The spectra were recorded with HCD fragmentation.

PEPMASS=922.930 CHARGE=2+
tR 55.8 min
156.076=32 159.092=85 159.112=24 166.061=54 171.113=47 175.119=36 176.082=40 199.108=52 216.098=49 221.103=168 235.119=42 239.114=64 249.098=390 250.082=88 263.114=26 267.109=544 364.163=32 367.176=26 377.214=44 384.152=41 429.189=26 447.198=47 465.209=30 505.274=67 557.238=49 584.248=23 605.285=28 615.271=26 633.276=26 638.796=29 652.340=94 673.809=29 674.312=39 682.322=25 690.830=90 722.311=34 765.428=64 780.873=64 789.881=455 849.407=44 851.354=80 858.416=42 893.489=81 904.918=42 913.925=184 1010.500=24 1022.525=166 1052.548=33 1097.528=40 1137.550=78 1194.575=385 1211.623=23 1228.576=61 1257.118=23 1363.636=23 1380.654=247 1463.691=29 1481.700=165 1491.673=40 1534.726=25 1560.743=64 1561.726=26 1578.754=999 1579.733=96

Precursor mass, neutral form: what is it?
Computed: 1843.845 Da. Method: (m/z − 1.00728) × 2.

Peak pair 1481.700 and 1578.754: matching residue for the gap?
A residue mass of 97.053, that of proline (P), matches the observed gap of 97.054.

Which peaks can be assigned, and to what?
175.119 (y1), 377.214 (y3), 505.274 (y4), 652.340 (y5), 765.428 (y6), 893.489 (y7), 1022.525 (y8), 1137.550 (y9), 1194.575 (y10), 1380.654 (y11), 690.830 (y11²⁺), 1481.700 (y12), 1578.754 (y13), 789.881 (y13²⁺), 858.416 (y14²⁺), 267.109 (b2), 364.163 (b3), 465.209 (b4), 1363.636 (y11-NH3), 682.322 (y11-NH3²⁺), 1463.691 (y12-H2O), 1560.743 (y13-H2O), 1561.726 (y13-NH3), 780.873 (y13-H2O²⁺), 849.407 (y14-H2O²⁺), 249.098 (b2-H2O), 447.198 (b4-H2O), 633.276 (b5-H2O), 239.114 (a2), 913.925 (precursor-H2O²⁺), 171.113 (int. PT-CO), 199.108 (int. PT), 235.119 (int. HP), 557.238 (int. PTWGD), 159.092 (Imm-W)

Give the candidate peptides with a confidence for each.
EHPTWGDEQLFQTTR (99%)

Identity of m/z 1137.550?
m/z 1137.550 represents y9, namely the last 9 residues (DEQLFQTTR), charge 1+.

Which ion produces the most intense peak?
Peak at m/z 1578.754, assigned y13: the last 13 residues (PTWGDEQLFQTTR), charge 1+.

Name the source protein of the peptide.
Prostaglandin G/H synthase 1 (PTGS1, P23219), residues 318 to 332.